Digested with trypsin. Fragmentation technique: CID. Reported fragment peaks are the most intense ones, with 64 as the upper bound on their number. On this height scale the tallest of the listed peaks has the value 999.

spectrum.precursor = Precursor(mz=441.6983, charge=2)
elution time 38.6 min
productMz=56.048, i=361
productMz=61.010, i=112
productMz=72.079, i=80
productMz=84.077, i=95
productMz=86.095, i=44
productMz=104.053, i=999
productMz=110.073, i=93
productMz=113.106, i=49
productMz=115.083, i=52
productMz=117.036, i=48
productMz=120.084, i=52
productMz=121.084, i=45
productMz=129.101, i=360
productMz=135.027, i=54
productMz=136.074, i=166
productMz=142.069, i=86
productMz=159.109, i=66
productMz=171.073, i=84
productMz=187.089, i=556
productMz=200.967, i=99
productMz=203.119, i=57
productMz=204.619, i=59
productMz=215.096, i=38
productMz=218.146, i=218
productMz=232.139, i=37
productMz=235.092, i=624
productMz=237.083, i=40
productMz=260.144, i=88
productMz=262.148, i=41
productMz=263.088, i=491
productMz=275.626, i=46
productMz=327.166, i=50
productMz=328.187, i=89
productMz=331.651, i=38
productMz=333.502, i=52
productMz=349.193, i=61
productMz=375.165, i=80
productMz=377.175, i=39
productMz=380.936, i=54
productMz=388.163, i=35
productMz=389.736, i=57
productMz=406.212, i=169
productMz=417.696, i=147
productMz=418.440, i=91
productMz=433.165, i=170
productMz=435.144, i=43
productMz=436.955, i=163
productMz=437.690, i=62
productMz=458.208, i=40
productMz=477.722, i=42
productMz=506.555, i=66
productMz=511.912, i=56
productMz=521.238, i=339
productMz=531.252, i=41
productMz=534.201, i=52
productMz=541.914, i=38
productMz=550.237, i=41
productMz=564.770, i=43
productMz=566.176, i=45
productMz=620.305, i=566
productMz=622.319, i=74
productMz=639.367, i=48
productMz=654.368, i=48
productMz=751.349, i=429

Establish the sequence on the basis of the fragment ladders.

The precursor is at m/z 441.6983, its charge is 2+, and its neutral mass is 881.382 Da.

Stepping through the y ions from the C-terminus, beginning from water plus a proton (19.018):
y2 218.146: +199.128 = perhaps A + K (order unknown)
y3 349.193: +131.047 = M
y4 406.212: +57.019 = G
y5 521.238: +115.026 = D
y6 620.305: +99.067 = V
y7 751.349: +131.044 = M
Remaining mass between the last y ion and MH+: 131.04 = M

b ladder from the N-terminus, baseline proton = 1.007:
b2 263.088: +262.081 = perhaps D + F, or D + M(+15.99), or M + M (order unknown)
b ion 534.201: +271.113 = perhaps D + R (order unknown)
End of the b ladder to MH+ - H2O: 330.18 = residues left unassigned

Together the steps give MMVDGM<gap 199.128>, with each open stretch written as its mass.

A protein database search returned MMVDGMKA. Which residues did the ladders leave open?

The gap of 199.128 is KA, calculated 199.132.
Whole peptide: calculated 881.381 Da, measured 881.382.

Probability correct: 99%
Ions assigned:
72.079  immonium V
104.053  immonium M
218.146  y2
235.092  a2
260.144  internal MK
263.088  b2
349.193  y3
388.163  b7-H2O(2+)
406.212  y4
521.238  y5
534.201  b5
620.305  y6
751.349  y7